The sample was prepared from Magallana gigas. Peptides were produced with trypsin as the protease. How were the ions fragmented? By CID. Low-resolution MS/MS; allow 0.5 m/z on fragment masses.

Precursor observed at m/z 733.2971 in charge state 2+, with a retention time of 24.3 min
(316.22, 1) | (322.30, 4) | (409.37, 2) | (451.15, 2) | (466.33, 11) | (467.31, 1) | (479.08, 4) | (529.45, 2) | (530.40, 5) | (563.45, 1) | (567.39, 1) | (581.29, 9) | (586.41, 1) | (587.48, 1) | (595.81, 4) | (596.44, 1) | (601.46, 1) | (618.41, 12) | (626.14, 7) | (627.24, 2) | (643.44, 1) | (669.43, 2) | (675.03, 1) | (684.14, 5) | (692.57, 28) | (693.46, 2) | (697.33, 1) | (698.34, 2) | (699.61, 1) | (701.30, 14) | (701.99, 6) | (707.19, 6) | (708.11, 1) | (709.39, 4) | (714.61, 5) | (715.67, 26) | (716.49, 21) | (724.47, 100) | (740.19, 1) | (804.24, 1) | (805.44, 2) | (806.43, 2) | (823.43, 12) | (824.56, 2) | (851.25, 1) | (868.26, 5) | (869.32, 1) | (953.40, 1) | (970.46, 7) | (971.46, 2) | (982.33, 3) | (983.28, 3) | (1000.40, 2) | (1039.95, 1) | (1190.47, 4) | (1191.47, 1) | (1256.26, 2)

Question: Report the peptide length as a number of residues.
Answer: 12 amino acid residues.

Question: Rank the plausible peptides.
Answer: QM(ox)GYM(ox)NQDGSFR, probability 99%

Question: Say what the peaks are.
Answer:
mz,ion
322.30,y2
409.37,y3
466.33,y4
467.31,y4 M+1
479.08,b4-17
581.29,y5
595.81,y10^2+
626.14,b5-17
627.24,b5-17 M+1
669.43,y11^2+
709.39,y6
724.47,parent-18^2+
806.43,y7-17
823.43,y7
824.56,y7 M+1
868.26,b7-17
869.32,b7-17 M+1
970.46,y8
971.46,y8 M+1
982.33,b8-18
983.28,b8-17
1000.40,b8
1190.47,y10
1191.47,y10 M+1

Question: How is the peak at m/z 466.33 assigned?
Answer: It is y4 at m/z 466.33: the last 4 residues (GSFR), charge 1+.

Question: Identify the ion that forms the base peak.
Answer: m/z: 724.47 | Ion: parent-18^2+ | Description: the whole peptide after loss of water

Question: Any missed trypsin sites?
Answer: The peptide contains none.